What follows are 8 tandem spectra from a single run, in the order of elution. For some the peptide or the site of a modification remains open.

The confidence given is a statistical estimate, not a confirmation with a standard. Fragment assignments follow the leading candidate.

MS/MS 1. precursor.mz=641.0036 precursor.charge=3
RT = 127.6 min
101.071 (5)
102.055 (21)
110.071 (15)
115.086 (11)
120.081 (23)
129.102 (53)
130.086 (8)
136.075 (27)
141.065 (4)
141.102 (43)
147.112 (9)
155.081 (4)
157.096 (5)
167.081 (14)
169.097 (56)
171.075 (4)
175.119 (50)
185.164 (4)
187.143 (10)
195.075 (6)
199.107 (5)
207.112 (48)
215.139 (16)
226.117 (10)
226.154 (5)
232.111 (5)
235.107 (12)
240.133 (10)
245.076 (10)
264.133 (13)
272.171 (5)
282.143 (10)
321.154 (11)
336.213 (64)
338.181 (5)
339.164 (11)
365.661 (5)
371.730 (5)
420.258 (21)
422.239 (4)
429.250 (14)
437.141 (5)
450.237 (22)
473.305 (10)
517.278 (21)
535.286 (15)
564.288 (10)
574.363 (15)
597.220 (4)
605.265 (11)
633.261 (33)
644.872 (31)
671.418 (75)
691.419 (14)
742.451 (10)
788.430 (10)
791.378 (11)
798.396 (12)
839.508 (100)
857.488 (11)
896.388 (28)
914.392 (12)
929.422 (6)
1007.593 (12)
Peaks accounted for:
| m/z | ion |
|---|---|
| 175.12 | y1 |
| 574.36 | y5 |
| 671.42 | y6 |
| 336.21 | y6^2 |
| 742.45 | y7 |
| 371.73 | y7^2 |
| 839.51 | y8 |
| 420.26 | y8^2 |
| 1007.59 | y10 |
| 644.87 | y13^2 |
| 169.10 | b2 |
| 437.14 | b4 |
| 633.26 | b6 |
| 914.39 | b9 |
| 339.16 | b4-H3PO4 |
| 535.29 | b6-H3PO4 |
| 896.39 | b9-H2O |
| 141.10 | a2 |
| 605.27 | a6 |
| 155.08 | int(PG) |
| 187.14 | int(LT-CO) |
| 215.14 | int(LT) |
| 226.12 | int(APG) |
| 240.13 | int(APA) |
| 264.13 | int(PPS-H2O) |
| 282.14 | int(PPS) |
| 450.24 | int(PPSPA) |
Ranked matches:
1) APST[Phospho]PVPPSPAPAPGLTKR	tentative
2) APS[Phospho]TPVPPSPAPAPGLTKR	tentative

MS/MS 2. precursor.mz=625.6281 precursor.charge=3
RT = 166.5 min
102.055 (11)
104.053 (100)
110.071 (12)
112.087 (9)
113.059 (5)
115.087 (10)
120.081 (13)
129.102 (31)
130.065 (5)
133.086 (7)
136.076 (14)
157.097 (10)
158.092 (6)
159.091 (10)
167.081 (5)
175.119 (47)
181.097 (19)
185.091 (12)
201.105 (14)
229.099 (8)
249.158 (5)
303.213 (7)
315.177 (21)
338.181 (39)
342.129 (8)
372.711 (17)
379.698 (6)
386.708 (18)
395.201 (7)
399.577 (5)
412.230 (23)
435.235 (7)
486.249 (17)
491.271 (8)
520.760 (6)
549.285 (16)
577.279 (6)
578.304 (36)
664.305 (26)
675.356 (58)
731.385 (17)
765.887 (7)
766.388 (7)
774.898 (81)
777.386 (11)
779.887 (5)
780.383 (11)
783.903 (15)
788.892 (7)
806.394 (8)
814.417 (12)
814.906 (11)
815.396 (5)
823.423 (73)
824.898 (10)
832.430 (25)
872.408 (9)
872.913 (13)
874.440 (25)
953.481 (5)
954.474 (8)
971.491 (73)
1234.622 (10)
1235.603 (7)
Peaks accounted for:
| m/z | ion |
|---|---|
| 175.12 | y1 |
| 577.28 | y4 |
| 664.31 | y5 |
| 777.39 | y6 |
| 874.44 | y7 |
| 971.49 | y8 |
| 486.25 | y8^2 |
| 872.41 | y15^2 |
| 229.10 | b2 |
| 158.09 | y1-NH3 |
| 953.48 | y8-H2O |
| 954.47 | y8-NH3 |
| 520.76 | y9-H3PO4^2 |
| 1234.62 | y11-H3PO4 |
| 731.39 | y13-H3PO4^2 |
| 774.90 | y14-H3PO4^2 |
| 823.42 | y15-H3PO4^2 |
| 806.39 | b8-H3PO4 |
| 201.11 | a2 |
| 157.10 | int(PS-CO) |
| 167.08 | int(PS-H2O) |
| 185.09 | int(PS) |
| 315.18 | int(SAR) |
| 412.23 | int(PSAR) |
| 102.06 | immonium E |
| 104.05 | immonium M |
| 112.09 | immonium R-NH3 |
| 159.09 | immonium W |
| 872.91 | y15^2 iso1 |
Ranked matches:
1) MPSARPPS[Phospho]PPLSSWER	confident

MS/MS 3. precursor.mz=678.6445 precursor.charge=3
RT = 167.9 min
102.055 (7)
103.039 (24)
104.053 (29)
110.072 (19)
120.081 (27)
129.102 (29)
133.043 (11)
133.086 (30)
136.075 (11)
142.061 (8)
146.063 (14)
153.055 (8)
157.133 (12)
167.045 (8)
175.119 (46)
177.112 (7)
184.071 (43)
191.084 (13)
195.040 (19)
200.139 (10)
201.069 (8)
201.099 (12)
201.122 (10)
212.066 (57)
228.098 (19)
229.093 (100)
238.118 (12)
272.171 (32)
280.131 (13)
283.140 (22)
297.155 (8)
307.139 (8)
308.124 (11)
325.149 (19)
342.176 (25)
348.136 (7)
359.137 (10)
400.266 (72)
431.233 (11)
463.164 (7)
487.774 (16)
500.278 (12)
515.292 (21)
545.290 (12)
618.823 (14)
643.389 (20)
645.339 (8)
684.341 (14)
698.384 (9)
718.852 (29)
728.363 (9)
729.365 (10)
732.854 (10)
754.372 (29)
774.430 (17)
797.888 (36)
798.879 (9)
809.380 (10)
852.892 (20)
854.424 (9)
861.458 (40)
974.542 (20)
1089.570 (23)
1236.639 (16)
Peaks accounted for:
| m/z | ion |
|---|---|
| 175.12 | y1 |
| 272.17 | y2 |
| 400.27 | y3 |
| 515.29 | y4 |
| 643.39 | y5 |
| 774.43 | y6 |
| 861.46 | y7 |
| 431.23 | y7^2 |
| 974.54 | y8 |
| 487.77 | y8^2 |
| 1089.57 | y9 |
| 545.29 | y9^2 |
| 1236.64 | y10 |
| 618.82 | y10^2 |
| 684.34 | y11^2 |
| 229.09 | b2 |
| 342.18 | b3 |
| 718.85 | y12-H3PO4^2 |
| 754.37 | y13-H3PO4^2 |
| 797.89 | y14-H3PO4^2 |
| 854.42 | y15-H3PO4^2 |
| 212.07 | b2-NH3 |
| 325.15 | b3-NH3 |
| 201.10 | a2 |
| 201.12 | int(LS) |
| 104.05 | immonium M |
| 120.08 | immonium F |
Ranked matches:
1) NNLSAS[Phospho]MFDLSMKDKPR	confident

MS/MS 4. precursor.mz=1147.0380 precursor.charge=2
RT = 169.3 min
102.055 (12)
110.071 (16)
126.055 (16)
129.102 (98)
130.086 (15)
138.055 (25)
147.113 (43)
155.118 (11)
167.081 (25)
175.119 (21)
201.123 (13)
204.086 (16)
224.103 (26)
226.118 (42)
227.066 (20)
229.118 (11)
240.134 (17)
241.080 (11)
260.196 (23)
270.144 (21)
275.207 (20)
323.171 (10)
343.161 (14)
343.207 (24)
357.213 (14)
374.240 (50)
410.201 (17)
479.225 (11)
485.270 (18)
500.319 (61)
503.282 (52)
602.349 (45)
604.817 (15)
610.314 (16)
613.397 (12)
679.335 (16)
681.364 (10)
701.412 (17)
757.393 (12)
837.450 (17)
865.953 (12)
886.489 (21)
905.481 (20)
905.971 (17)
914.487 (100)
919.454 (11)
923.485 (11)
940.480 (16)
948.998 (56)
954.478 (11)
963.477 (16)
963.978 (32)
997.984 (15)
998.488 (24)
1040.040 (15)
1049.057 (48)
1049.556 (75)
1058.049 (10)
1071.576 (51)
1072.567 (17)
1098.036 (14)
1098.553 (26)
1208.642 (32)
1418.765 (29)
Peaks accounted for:
| m/z | ion |
|---|---|
| 147.11 | y1 |
| 260.20 | y2 |
| 374.24 | y3 |
| 503.28 | y4 |
| 602.35 | y5 |
| 701.41 | y6 |
| 886.49 | y8 |
| 1071.58 | y10 |
| 1208.64 | y11 |
| 604.82 | y11^2 |
| 1418.77 | y13 |
| 963.48 | y18^2 |
| 201.12 | b2 |
| 129.10 | y1-H2O |
| 130.09 | y1-NH3 |
| 357.21 | y3-NH3 |
| 485.27 | y4-H2O |
| 837.45 | y16-H3PO4^2 |
| 865.95 | y17-H3PO4^2 |
| 914.49 | y18-H3PO4^2 |
| 954.48 | y18-H2O^2 |
| 997.98 | y19-H3PO4^2 |
| 270.14 | b3-H3PO4 |
| 610.31 | b7-H3PO4 |
| 1098.04 | parent-H3PO4^2 |
| 229.12 | int(VE) |
| 343.16 | int(VEN) |
| 102.06 | immonium E |
| 110.07 | immonium H |
| 963.98 | y18^2 iso1 |
| 998.49 | y19-H3PO4^2 iso1 |
Ranked matches:
1) TVS[Phospho]PGSVS[Phospho]PIHGQGQVVENLK	fairly confident

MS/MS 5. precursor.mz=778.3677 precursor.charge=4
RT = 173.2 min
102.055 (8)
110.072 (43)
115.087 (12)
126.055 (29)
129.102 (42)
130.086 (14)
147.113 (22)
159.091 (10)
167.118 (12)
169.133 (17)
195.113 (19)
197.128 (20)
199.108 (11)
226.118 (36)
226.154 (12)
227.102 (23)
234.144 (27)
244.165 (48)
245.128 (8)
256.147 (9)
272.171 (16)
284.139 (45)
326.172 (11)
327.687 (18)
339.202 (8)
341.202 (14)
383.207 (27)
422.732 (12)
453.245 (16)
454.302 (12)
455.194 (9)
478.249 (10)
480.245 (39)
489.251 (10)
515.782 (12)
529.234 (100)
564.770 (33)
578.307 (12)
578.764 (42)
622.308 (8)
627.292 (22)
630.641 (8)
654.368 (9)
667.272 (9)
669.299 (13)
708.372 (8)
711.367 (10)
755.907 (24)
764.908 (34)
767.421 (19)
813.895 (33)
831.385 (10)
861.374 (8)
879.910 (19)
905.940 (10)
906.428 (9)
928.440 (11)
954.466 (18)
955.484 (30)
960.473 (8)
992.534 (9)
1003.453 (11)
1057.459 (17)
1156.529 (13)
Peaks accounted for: nothing assigned
Ranked matches: no reliable match

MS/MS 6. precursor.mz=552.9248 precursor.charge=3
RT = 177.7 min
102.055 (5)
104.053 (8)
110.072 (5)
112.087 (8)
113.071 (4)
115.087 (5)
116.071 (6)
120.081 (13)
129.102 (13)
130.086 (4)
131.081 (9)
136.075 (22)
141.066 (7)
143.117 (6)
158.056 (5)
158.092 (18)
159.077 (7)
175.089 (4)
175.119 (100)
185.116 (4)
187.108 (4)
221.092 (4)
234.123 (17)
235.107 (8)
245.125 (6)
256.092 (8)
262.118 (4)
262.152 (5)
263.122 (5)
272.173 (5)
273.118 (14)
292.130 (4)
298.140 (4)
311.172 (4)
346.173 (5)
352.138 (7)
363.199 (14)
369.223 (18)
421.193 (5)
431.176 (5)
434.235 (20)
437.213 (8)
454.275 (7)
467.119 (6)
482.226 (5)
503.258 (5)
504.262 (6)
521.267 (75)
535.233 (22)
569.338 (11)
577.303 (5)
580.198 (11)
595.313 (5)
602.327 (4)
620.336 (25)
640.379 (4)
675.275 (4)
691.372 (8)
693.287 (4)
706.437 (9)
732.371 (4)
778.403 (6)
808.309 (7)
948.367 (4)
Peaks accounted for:
| m/z | ion |
|---|---|
| 175.12 | y1 |
| 262.15 | y2 |
| 363.20 | y3 |
| 434.24 | y4 |
| 521.27 | y5 |
| 620.34 | y6 |
| 691.37 | y7 |
| 778.40 | y8 |
| 467.12 | b4 |
| 580.20 | b5 |
| 693.29 | b6 |
| 808.31 | b7 |
| 158.09 | y1-NH3 |
| 245.13 | y2-NH3 |
| 346.17 | y3-NH3 |
| 503.26 | y5-H2O |
| 602.33 | y6-H2O |
| 482.23 | b5-H3PO4 |
| 595.31 | b6-H3PO4 |
| 675.28 | b6-H2O |
| 948.37 | b9-H2O |
| 131.08 | int(AS-CO) |
| 141.07 | int(AS-H2O) |
| 159.08 | int(AS) |
| 187.11 | int(VS) |
| 112.09 | immonium R-NH3 |
Ranked matches:
1) S[Phospho]PSDLLDASAVSATSR	leaning
2) SPS[Phospho]DLLDASAVSATSR	doubtful

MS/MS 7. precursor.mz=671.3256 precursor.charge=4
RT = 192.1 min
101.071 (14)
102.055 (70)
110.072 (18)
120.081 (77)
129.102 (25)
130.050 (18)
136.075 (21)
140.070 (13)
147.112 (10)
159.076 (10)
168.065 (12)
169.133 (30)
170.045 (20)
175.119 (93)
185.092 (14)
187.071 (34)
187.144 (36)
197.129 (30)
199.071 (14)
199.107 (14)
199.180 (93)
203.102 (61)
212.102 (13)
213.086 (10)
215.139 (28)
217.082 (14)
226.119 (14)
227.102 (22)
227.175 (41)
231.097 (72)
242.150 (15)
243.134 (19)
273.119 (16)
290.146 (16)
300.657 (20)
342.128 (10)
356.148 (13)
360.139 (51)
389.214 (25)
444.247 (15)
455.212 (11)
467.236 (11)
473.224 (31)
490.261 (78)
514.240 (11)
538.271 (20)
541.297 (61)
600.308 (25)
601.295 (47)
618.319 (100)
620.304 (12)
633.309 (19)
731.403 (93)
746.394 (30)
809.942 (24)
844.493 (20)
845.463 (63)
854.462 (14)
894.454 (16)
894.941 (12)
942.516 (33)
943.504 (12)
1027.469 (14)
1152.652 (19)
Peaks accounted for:
| m/z | ion |
|---|---|
| 175.12 | y1 |
| 290.15 | y2 |
| 389.21 | y3 |
| 490.26 | y4 |
| 618.32 | y5 |
| 731.40 | y6 |
| 844.49 | y7 |
| 231.10 | b2 |
| 360.14 | b3 |
| 473.22 | b4 |
| 273.12 | y2-NH3 |
| 600.31 | y5-H2O |
| 601.30 | y5-NH3 |
| 300.66 | y5-H2O^2 |
| 213.09 | b2-H2O |
| 342.13 | b3-H2O |
| 455.21 | b4-H2O |
| 203.10 | a2 |
| 159.08 | int(EG-CO) |
| 187.07 | int(EG) |
| 199.07 | int(ES-H2O) |
| 199.18 | int(LI-CO) |
| 215.14 | int(EL-CO) |
| 217.08 | int(ES) |
| 227.18 | int(LI) |
| 242.15 | int(IQ) |
| 243.13 | int(EL) |
| 101.07 | immonium Q |
| 102.06 | immonium E |
Ranked matches:
1) TEELIES[Phospho]PKLESSEGEIIQTVDR	tentative
2) TEELIESPKLESS[Phospho]EGEIIQTVDR	doubtful
3) TEELIESPKLES[Phospho]SEGEIIQTVDR	doubtful

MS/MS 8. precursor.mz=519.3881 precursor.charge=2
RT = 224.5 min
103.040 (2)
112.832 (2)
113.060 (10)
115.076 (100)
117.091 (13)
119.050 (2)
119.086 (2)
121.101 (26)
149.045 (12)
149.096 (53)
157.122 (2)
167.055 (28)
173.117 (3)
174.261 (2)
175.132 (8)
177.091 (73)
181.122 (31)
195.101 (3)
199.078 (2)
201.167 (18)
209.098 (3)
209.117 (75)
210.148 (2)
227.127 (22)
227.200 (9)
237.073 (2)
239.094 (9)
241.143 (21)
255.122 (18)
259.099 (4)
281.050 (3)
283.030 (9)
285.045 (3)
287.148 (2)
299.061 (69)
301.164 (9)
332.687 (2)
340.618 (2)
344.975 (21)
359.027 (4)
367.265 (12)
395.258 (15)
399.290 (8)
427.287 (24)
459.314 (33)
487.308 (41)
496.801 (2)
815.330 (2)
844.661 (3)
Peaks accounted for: nothing assigned
Ranked matches: unknown

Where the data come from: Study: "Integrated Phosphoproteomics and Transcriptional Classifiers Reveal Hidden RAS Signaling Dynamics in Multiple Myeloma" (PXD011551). The sample originates from Homo sapiens. Experimental condition: health: multiple myeloma; strain: AMO-1; extract: phosphopeptide enrichment (Fe3+-IMAC). The protein sample was treated with trypsin for digestion. Instrument used: Q Exactive Plus. Fragmentation used: HCD.